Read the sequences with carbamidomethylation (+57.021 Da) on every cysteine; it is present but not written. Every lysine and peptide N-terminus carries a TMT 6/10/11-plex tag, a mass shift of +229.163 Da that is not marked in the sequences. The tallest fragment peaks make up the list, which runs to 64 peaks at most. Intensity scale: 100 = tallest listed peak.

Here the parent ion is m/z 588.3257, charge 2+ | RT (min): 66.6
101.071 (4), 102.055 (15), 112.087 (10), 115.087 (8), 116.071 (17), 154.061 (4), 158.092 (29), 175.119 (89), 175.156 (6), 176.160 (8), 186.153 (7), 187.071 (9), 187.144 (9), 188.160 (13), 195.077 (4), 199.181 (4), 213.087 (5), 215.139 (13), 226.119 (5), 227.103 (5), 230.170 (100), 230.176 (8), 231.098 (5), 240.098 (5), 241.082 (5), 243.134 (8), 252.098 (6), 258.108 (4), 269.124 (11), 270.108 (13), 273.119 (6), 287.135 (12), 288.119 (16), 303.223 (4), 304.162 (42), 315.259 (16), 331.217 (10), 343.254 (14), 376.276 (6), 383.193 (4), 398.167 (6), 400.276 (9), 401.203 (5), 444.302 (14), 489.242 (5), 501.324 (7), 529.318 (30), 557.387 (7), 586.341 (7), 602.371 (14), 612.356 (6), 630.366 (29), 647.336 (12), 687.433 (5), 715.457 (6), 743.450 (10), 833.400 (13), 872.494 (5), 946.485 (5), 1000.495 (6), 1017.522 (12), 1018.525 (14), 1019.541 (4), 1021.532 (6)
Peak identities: 175.119 (y1), 304.162 (y2), 647.336 (y5), 833.400 (y7), 343.254 (b1), 400.276 (b2), 529.318 (b3), 630.366 (b4), 743.450 (b5), 872.494 (b6), 158.092 (y1-NH3), 287.135 (y2-NH3), 612.356 (b4-H2O), 315.259 (a1), 501.324 (a3), 602.371 (a4), 715.457 (a5), 187.071 (internal GE), 187.144 (internal TL-CO), 213.087 (internal ET-H2O), 215.139 (internal TL), 231.098 (internal ET), 243.134 (internal LE), 270.108 (internal GET-H2O), 288.119 (internal GET), 401.203 (internal GETL), 102.055 (imm E), 112.087 (imm R-NH3), 230.170 (whole tag)
Leading candidate: IGETLEER - 95%
Formula: C47[13C]4H87N12[15N]O18
Precursor error: -2.4 ppm
Intensity explained: 69%
Observed mass: 1174.637 Da

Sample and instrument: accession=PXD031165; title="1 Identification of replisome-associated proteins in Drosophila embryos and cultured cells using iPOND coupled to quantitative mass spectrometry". The biological material was derived from Drosophila melanogaster. The sample: material: whole embryos; time: 3-5 h after egg laying (post-MZT); extract: iPOND streptavidin pull-down of EdU-labelled nascent chromatin; multiplexed conditions: EdU pulse and thymidine chase replicates. Proteins were proteolysed with trypsin. Fragmentation mode: HCD.